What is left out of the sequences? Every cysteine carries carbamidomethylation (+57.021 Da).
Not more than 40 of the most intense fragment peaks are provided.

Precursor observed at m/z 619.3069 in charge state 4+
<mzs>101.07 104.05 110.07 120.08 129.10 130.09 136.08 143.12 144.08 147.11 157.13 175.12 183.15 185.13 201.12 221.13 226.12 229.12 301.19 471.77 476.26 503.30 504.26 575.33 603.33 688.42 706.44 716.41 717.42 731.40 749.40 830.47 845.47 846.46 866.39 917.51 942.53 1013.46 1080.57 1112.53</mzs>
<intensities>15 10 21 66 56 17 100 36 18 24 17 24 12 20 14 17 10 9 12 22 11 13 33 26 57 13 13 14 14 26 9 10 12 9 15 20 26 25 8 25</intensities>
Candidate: RPSYVLSGSAMNVVFSEDEMKK
Probability correct: 0.90
Modifications: none
Molecular formula: C107H172N28O35S2
Calculated mass: 2473.1981 Da
Backbone bonds with an ion: 7 of 21
Species: Homo sapiens
Observed mass: 2473.198 Da
Order taken from the database: R1-Y4, S7-V13, S16-K21
Explained peaks: imm(M) (104.05), imm(F) (120.08), y1-H2O (129.10), y1-NH3 (130.09), imm(Y) (136.08), y1 (147.11), int LS (201.12), a4 (476.26), b4 (504.26), a5 (575.33), b5 (603.33), b6 (716.41), y7 (866.39), y8 (1013.46), y9 (1112.53)

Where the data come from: Organism: Homo sapiens. Conditions of this sample: material: liver tissue; method: LC-MS/MS, Q Exactive HF. Precursors were fragmented using HCD.